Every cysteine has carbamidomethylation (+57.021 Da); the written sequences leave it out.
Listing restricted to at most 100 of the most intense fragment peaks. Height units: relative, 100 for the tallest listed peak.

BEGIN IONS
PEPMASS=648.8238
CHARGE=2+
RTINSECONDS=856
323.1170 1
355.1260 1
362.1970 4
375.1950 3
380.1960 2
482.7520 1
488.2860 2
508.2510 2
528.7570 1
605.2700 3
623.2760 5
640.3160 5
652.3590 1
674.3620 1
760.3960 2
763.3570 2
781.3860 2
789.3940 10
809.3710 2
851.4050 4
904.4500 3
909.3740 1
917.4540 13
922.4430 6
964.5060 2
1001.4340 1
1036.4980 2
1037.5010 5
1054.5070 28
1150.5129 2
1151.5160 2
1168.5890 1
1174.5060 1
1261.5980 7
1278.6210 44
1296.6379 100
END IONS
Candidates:
1) EIHQDWLNNK | 99%
Mass error: +5.5 ppm | Share of listed intensity explained: 69% | Bond coverage: 8 of 9 | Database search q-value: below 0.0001 | Residues whose order the peaks leave open: E1-I2
Annotated peaks:
- 1296.6379: prec
- 1054.5070: y8
- 917.4540: y7
- 789.3940: y6
- 922.4430: b7
- 640.3160: prec-NH3 2+
- 623.2760: b5
- 605.2700: b5-H2O
- 375.1950: y3
- 508.2510: b4
- 488.2860: y4
- 809.3710: b6
- 1151.5160: b9 iso1
- 380.1960: b3
- 1150.5129: b9
- 1036.4980: b8
- 674.3620: y5

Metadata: The biological material was derived from Phytophthora nicotianae. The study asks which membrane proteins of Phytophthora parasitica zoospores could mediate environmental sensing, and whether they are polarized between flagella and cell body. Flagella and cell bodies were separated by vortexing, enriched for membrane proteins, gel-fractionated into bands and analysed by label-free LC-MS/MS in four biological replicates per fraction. The digest was prepared with trypsin. Instrument for these spectra: timsTOF Pro.